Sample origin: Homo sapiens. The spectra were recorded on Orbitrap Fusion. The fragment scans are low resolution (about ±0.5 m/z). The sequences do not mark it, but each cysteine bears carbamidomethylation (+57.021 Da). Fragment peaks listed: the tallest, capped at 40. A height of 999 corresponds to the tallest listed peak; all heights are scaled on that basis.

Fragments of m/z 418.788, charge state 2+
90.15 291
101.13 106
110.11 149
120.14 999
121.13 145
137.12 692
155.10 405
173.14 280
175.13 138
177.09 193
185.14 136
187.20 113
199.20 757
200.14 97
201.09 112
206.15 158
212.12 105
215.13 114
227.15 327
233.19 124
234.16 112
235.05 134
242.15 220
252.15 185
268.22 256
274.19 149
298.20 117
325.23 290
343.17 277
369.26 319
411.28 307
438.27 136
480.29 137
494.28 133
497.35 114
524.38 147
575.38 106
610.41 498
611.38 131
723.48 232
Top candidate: ILLQTIK[+8.0142]
Match probability: 0.98
Lower-ranked matches: n/a
Formula: C33[13C]6H73N7[15N]2O10 | Intensity explained: 41% | Bonds covered: 6 of 6 | Observed mass: 835.561 Da
Peak labels: 137.12 = y1-H2O+ | 155.10 = y1+ | 199.20 = a2+ | 227.15 = b2+ | 268.22 = y2+ | 369.26 = y3+ | 480.29 = y4-NH3+ | 497.35 = y4+ | 610.41 = y5+ | 611.38 = y5+ M+1 | 723.48 = y6+